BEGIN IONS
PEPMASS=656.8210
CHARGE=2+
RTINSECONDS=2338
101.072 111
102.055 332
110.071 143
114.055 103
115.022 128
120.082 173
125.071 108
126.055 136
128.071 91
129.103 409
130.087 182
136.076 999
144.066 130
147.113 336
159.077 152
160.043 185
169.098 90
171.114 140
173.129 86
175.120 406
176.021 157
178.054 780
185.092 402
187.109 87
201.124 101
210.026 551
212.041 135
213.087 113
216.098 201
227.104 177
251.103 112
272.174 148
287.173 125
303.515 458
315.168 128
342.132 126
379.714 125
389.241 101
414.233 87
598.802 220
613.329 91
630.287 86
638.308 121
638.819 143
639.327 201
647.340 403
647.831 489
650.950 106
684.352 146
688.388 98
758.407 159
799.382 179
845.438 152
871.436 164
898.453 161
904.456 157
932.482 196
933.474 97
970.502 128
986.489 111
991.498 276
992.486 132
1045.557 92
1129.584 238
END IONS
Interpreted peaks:
- imm(Y), 136.076
- y1-H2O, 129.103
- y1, 147.113
- imm(E), 102.055
- y9, 991.498
- y1-NH3, 130.087
- y8, 904.456
- b2, 159.077
- y3, 389.241
- y6, 688.388
Match: TGYSTDAEVLEK [very strong]
Error: +6.1 ppm
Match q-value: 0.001
Order taken from the database: T1-G2, T5-D6, A7-V9, L10-E11

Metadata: Origin (species): Cohnella sp. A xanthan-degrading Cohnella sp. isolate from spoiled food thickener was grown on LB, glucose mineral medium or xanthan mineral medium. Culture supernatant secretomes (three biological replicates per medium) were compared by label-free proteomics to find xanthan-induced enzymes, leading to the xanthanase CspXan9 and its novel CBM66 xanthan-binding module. Recorded for this sample: strain: 56 VKM B-36720; genome: JAZDQE000000000; material: culture supernatant (secretome); extract: in-gel tryptic digest. Proteolytic enzyme: trypsin. The measurements used Q Exactive HF as the mass spectrometer and HCD for fragmentation.